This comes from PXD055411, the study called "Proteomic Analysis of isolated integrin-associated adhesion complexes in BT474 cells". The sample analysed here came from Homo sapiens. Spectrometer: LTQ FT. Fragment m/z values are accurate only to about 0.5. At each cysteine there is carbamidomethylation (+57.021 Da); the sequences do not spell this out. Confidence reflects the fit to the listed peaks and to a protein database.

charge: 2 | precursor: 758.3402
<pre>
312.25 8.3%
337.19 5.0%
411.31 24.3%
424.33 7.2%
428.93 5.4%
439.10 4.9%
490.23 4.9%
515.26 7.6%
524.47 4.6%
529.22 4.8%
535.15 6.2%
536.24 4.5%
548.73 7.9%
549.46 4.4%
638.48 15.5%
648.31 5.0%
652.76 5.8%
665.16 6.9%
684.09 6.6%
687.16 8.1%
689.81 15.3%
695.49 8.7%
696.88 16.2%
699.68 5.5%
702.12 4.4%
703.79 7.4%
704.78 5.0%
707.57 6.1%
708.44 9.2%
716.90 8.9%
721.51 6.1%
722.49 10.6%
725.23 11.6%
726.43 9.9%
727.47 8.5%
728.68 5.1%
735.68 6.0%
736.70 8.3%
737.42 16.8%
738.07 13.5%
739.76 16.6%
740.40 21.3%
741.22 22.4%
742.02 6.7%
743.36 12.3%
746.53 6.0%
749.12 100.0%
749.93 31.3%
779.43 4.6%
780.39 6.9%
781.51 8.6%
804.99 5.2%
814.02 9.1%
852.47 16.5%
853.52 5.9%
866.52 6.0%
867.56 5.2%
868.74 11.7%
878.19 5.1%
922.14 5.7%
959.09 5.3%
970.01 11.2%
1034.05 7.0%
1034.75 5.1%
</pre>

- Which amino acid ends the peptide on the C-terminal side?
  Arginine, written R.

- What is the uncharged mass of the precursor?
  Evaluating 2 × (m/z − 1.00728) gives 1514.666 Da.

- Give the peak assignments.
  749.12 parent-H2O 2+, 411.31 y3, 638.48 y11 2+, 868.74 y8, 781.51 y7, 312.25 y2, 648.31 b5, 524.47 y4

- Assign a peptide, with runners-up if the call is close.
  (-17.03)-QEYDESGP(+15.99)SIVHR
Assignment confidence: near certain